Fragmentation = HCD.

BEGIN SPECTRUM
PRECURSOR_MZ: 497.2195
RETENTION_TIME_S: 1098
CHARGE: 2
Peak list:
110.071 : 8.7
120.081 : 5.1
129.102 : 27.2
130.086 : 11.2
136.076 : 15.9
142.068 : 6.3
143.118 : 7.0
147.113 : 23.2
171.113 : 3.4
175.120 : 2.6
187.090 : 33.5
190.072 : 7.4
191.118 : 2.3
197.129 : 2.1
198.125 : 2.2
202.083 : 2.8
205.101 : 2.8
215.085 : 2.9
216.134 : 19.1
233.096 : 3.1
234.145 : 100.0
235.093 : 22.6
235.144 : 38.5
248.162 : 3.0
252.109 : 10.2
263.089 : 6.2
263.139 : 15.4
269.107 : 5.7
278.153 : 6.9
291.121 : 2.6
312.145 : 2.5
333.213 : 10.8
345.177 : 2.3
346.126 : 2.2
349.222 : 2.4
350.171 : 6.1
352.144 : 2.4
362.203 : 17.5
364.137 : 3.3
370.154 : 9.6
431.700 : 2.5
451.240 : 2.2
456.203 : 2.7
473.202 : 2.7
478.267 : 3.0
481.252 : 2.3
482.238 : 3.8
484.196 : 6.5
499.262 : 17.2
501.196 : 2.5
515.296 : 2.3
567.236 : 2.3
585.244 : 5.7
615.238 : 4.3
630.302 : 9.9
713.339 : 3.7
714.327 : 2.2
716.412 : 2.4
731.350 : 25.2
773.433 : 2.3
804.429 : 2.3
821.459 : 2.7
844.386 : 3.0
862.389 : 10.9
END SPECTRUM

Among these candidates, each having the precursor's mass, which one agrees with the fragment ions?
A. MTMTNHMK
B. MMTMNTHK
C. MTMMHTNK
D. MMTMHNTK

(D)

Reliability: 99%
Ions assigned:
ion	m/z
imm H	110.07
y1-18	129.10
y1-17	130.09
y1	147.11
a2	235.09
y2	248.16
b2	263.09
y3-17	345.18
b3-18	346.13
internal TMH-18	352.14
y3	362.20
b3	364.14
internal TMH	370.15
y7^2	431.70
y4-18	481.25
y4-17	482.24
internal TMHN	484.20
y4	499.26
internal MTMH	501.20
y5	630.30
y6-18	713.34
y6-17	714.33
y6	731.35
y7-18	844.39
y7	862.39